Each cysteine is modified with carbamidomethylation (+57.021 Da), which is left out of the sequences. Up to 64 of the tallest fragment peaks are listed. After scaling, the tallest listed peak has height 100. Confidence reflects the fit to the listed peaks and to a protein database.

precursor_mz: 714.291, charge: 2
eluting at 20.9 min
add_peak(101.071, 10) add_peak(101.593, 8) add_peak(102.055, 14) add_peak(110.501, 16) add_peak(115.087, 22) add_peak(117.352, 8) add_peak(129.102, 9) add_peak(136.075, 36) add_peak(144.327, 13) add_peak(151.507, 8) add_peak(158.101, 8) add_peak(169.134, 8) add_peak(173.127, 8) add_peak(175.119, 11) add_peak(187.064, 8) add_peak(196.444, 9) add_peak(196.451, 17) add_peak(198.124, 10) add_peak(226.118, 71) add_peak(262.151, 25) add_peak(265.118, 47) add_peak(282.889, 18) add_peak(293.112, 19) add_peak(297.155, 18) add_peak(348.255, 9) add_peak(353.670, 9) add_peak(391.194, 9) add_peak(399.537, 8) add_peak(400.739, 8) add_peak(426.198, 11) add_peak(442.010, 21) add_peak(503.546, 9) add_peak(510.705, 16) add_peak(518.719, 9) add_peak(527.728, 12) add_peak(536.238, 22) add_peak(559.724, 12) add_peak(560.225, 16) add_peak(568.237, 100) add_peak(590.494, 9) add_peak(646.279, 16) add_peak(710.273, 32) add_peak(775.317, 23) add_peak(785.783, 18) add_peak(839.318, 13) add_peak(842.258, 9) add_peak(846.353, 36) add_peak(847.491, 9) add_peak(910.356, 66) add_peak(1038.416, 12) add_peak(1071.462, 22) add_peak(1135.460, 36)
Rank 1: YEPQAEGM[Oxidation]DESR
Estimated probability: 0.99
Modified residues: oxidation on M8
Formula: C57H86N16O25S
Explained intensity: 71%
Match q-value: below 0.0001
Protein match: Pyridoxal-dependent decarboxylase domain-containing protein 1 (PDXDC1, A0A671V460)
Protein positions: 515-526
Organism: Sparus aurata
Precursor neutral mass: 1426.567 Da
What each peak is: Q immonium = 101.07, E immonium = 102.06, Y immonium = 136.08, y1+ = 175.12, internal PQ-CO = 198.12, internal PQ = 226.12, y2+ = 262.15, a2+ = 265.12, b2+ = 293.11, internal PQA = 297.16, y3+ = 391.19, internal EPQA = 426.20, y9-H2O++ = 510.71, y10-CH4SO++ = 536.24, y10-NH3++ = 559.72, y10-NH3++ isotope = 560.23, y10++ = 568.24, y6-CH4SO+ = 646.28, y6+ = 710.27, b7+ = 775.32, y7+ = 839.32, y8-CH4SO+ = 846.35, y8+ = 910.36, y9+ = 1038.42, y10-CH4SO+ = 1071.46, y10+ = 1135.46

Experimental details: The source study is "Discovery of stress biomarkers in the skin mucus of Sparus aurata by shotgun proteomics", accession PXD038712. The sample is from Sparus aurata. For digestion, trypsin was used. Spectra from Q Exactive.